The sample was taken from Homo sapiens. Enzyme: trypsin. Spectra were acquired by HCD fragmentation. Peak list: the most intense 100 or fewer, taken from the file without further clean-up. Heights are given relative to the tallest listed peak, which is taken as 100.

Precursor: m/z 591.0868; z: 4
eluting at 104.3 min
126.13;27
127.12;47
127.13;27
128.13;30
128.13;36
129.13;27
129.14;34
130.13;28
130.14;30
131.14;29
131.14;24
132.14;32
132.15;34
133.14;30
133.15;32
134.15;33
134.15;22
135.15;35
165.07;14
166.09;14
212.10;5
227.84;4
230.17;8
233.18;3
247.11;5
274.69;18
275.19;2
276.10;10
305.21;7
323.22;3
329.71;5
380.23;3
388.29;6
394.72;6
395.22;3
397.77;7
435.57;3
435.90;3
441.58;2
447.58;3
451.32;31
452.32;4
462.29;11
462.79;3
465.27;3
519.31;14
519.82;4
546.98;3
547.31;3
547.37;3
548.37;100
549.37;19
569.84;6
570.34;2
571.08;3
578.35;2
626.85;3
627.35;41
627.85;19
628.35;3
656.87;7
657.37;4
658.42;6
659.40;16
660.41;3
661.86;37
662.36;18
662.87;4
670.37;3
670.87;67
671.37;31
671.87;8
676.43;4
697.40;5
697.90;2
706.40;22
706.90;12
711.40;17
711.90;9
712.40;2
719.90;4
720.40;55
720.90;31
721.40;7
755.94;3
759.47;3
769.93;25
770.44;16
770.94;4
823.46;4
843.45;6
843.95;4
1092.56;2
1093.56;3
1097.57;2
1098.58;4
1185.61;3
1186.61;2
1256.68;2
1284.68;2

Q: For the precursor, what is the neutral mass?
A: Take the m/z, subtract 1.00728, multiply what remains by 4, and you get 2360.318 Da.

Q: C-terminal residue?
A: That is lysine (K).

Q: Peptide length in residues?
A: Peptide length = 13 residues.

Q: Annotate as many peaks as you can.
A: y2 at 548.37, b7++ at 670.87, b8++ at 720.40, tag reporter at 127.12, b6++ at 627.35, b7-H2O++ at 661.86, tag reporter at 128.13, tag reporter at 135.15, tag reporter at 132.15, tag reporter at 129.14, tag reporter at 134.15, tag reporter at 133.15, tag reporter at 132.14, y1 at 451.32, b8++ M+1 at 720.90, b7++ M+1 at 671.37, tag reporter at 128.13, tag reporter at 133.14, tag reporter at 130.14, tag reporter at 131.14, tag reporter at 130.13, tag reporter at 127.13, tag reporter at 126.13, tag reporter at 129.13, b9++ at 769.93, tag reporter at 131.14, tag reporter at 134.15, b6++ M+1 at 627.85, y2 M+1 at 549.37, b7-H2O++ M+1 at 662.36, y2++ at 274.69, b8-H2O++ at 711.40, b9++ M+1 at 770.44, y3-NH3 at 659.40, b4++ at 519.31, b3++ at 462.29, internal-M[Oxidation]Q at 276.10, b8-H2O++ M+1 at 711.90, b7++ M+2 at 671.87, cleaved tag at 305.21, b8++ M+2 at 721.40, b2++ at 397.77, y3-H2O at 658.42, b10++ at 843.45, b5++ at 569.84, internal-VM[Oxidation] at 247.11, y3 at 676.43, b4++ M+1 at 519.82, b7-H2O++ M+2 at 662.87, y4 at 823.46, y1 M+1 at 452.32, b9++ M+2 at 770.94, b10++ M+1 at 843.95, b6++ M+2 at 628.35, b3++ M+1 at 462.79, y4-CH4SO at 759.47, y3-NH3 M+1 at 660.41, b5++ M+1 at 570.34, y2++ M+1 at 275.19, b8-H2O++ M+2 at 712.40

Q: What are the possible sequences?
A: {"[TMTpro]-GK[TMTpro]ENTDSVVM[Oxidation]QPK[TMTpro]": "99%"}

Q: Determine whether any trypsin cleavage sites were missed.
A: Yes, 1; the enzyme did not cut after K2.